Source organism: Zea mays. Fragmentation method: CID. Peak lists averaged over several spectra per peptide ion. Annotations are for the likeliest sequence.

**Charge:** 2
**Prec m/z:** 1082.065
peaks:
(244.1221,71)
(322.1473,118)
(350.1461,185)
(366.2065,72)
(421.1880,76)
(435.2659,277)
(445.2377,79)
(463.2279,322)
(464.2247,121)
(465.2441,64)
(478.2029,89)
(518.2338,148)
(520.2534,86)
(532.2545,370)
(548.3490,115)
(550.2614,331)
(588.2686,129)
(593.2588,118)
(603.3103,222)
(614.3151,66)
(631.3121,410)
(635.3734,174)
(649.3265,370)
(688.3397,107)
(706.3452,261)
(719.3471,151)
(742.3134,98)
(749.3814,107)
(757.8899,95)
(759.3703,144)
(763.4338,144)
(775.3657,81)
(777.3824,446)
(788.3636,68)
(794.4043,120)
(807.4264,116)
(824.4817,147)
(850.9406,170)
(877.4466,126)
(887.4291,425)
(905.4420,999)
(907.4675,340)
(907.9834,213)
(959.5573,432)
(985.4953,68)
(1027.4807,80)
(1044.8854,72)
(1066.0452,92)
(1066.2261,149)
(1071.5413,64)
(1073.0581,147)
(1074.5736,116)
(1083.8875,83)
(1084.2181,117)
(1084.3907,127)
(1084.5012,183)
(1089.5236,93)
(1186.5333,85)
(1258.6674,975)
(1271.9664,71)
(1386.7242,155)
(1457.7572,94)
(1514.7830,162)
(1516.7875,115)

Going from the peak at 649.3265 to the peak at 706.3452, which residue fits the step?
Delta = 57.0187; match: glycine (G) (residue mass 57.0215).

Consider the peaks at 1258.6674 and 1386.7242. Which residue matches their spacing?
The observed gap, 128.0568, agrees with the residue mass of glutamine (Q), 128.0586.

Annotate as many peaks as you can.
b8 905.44, y11 1258.67, b7 777.38, y8 959.56, b8-H2O 887.43, b5-H2O 631.31, b5 649.33, b4-H2O 532.25, b4 550.26, b3 463.23, y3 435.27, b6 706.35, b2 350.15, y5 635.37, y16^2+ 850.94, y14 1514.78, y12 1386.72, precursor-H2O^2+ 1073.06, b7-H2O 759.37, y6 763.43, a8 877.45, b3 isotope 464.22, a2 322.15, y9 1074.57, y15^2+ 807.43, y4 548.35, b6-H2O 688.34, y14-NH3^2+ 749.38, y14^2+ 757.89, y13 1457.76, b10 1089.52, b11-H2O 1186.53, internal SVG 244.12

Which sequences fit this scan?
YWLSVGAQPSDPVQSILFR
Chance of being right: 99%

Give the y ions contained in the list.
y3, y4, y5, y6, y8, y9, y11, y12, y13, y14, y15 and y16.

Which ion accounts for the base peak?
The peak at m/z 905.4420 is b8: the first 8 residues (YWLSVGAQ), charge 1+.

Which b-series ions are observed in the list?
b2, b3, b4, b5, b6, b7, b8 and b10.

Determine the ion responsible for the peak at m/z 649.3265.
m/z 649.3265 is assigned as b5, that is, the first 5 residues (YWLSV), charge 1+.